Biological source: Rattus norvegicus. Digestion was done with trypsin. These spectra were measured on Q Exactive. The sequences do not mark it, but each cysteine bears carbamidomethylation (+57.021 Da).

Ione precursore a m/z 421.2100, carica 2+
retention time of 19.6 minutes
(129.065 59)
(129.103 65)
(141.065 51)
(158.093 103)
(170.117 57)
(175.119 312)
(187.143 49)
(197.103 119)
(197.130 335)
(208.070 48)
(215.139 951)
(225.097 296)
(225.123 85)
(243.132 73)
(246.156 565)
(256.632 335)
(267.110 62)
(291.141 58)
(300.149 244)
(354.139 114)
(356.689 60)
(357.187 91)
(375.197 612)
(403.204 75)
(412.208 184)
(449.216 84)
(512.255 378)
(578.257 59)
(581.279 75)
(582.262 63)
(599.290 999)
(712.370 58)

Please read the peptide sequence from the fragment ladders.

Since the precursor at m/z 421.2100 has charge 2+, its neutral mass is 840.405 Da.

y series from the C-terminal end, starting value H2O + H+ (19.018):
y1 175.119: +156.101 = R
y2 246.156: +71.037 = A
y3 375.197: +129.041 = E
y4 512.255: +137.058 = H
y5 599.290: +87.035 = S
y6 712.370: +113.080 = L/I
Gap from the last y ion to MH+: 129.04 = E

The assignment is ELSHEAR, and calculation gives its mass as 840.409 Da. Telling L from I takes more than these masses.

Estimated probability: 99%
Assigned peaks:
* 158.093 = y_1-NH3+
* 175.119 = y_1+
* 197.103 = int SH-CO
* 215.139 = a_2+
* 225.097 = int SH
* 225.123 = b_2-H2O+
* 243.132 = b_2+
* 246.156 = y_2+
* 256.632 = y_4++
* 267.110 = int HE
* 291.141 = y_5-H2O++
* 300.149 = y_5++
* 354.139 = int SHE
* 356.689 = y_6++
* 357.187 = y_3-H2O+
* 375.197 = y_3+
* 412.208 = prec-H2O++
* 449.216 = b_4-H2O+
* 512.255 = y_4+
* 578.257 = b_5-H2O+
* 581.279 = y_5-H2O+
* 582.262 = y_5-NH3+
* 599.290 = y_5+
* 712.370 = y_6+